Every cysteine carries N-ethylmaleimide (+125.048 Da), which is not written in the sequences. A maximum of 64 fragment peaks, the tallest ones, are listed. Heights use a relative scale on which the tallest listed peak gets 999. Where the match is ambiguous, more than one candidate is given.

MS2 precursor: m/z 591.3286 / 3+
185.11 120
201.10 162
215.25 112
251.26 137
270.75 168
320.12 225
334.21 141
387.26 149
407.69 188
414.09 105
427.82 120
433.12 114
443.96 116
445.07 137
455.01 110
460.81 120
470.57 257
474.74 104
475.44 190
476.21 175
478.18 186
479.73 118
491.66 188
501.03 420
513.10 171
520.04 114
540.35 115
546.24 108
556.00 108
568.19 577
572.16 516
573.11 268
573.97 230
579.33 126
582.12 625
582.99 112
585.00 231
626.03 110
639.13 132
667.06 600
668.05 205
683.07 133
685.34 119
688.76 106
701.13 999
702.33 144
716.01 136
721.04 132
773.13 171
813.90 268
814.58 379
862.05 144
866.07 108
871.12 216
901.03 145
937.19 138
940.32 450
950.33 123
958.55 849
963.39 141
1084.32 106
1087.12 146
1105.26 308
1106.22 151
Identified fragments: 501.03: y5; 572.16: y6; 701.13: y7; 1105.26: y11; 455.01: b4; 568.19: b5; 667.06: b6; 334.21: b6++; 407.69: y8++ or b7++; 479.73: y10++ or b9++; 814.58: b7 or y8; 958.55: b9 or y10; 668.05: b6 iso1; 702.33: y7 iso1; 1106.22: y11 iso1
Candidate peptides: {"LRGQLVFGSIEAPAGEK": 0.99}
Modifications: none
Chemical formula: C79H130N22O24
Monoisotopic mass: 1770.9628 Da
Precursor mass error: +0.6 ppm
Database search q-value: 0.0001
Observed mass: 1770.964 Da

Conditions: The protease here was trypsin. Instrument: Orbitrap Fusion Lumos, HCD. Fragment tolerance: 0.5 m/z.